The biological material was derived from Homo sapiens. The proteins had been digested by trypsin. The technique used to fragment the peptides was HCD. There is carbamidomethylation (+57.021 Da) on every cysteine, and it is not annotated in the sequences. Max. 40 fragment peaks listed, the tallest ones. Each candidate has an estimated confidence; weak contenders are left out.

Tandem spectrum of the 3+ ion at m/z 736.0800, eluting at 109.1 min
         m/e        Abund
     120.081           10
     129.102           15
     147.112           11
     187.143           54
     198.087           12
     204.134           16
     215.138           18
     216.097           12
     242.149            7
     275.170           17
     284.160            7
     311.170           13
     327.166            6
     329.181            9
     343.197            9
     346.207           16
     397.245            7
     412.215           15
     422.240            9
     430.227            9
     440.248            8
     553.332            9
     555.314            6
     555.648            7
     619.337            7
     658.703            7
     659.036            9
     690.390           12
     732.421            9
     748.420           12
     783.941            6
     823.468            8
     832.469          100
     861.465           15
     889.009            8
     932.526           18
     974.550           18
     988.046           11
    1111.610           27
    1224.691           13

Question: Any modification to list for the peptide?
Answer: No, there is none to report.

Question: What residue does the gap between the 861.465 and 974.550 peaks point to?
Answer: Measured gap 113.085 versus residue mass 113.084: a match to leucine or isoleucine (L/I).

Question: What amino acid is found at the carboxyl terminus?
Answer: Residue: lysine (K).

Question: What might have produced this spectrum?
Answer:
- TLQSLPAGTLLHLELSSVAAGK [confident]

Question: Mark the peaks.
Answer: y1-H2O = 129.102; y1 = 147.112; a2 = 187.143; int(QS-H2O) = 198.087; y2 = 204.134; b2 = 215.138; int(QS) = 216.097; int(LQ) = 242.149; y3 = 275.170; int(PAGT) = 327.166; y4-NH3 = 329.181; b3 = 343.197; y4 = 346.207; b4-H2O = 412.215; b4 = 430.227; int(PAGTL) = 440.248; int(PAGTLL) = 553.332; y7 = 619.337; y8 = 732.421; y15²⁺ = 748.420; y16²⁺ = 783.941; y17-H2O²⁺ = 823.468; y17²⁺ = 832.469; y9 = 861.465; y18²⁺ = 889.009; y19²⁺ = 932.526; y10 = 974.550; y20-NH3²⁺ = 988.046; y11 = 1111.610; y12 = 1224.691